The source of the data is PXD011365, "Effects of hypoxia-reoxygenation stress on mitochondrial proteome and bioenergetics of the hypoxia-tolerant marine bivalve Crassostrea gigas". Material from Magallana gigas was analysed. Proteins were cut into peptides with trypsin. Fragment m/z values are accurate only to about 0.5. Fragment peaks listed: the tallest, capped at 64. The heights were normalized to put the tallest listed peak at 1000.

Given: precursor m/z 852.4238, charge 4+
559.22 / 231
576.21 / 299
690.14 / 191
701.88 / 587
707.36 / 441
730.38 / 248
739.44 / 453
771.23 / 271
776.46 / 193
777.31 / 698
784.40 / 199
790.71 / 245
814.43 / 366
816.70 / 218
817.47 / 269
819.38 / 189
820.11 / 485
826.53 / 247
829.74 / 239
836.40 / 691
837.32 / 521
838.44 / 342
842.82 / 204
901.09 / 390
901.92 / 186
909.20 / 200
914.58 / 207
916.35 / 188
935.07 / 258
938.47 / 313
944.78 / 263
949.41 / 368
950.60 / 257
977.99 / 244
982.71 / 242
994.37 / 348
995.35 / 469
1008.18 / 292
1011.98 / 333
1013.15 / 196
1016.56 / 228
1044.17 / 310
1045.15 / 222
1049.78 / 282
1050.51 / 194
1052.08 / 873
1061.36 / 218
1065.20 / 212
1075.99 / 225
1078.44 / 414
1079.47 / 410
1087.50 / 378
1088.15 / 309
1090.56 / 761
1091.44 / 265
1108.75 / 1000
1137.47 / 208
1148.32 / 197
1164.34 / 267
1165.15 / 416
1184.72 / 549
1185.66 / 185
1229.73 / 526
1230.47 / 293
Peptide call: IMKPQGEKPDEFESSISQALLELEMNSDLK
Confidence: fairly high
Formula: C147H240N36O52S2; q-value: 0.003; Observed mass: 3405.666 Da
Peak annotations:
559.22	y5-NH3+
576.21	y5+
701.88	b19+++
707.36	y6+
777.31	b21+++
784.40	b7+
819.38	y7-NH3+
836.40	y7+
901.09	b24+++
909.20	b16++
949.41	y8+
950.60	y8+ isotope
982.71	b26+++
1016.56	b18++
1052.08	b19++
1078.44	y9+
1108.75	b20++
1165.15	b21++
1229.73	b22++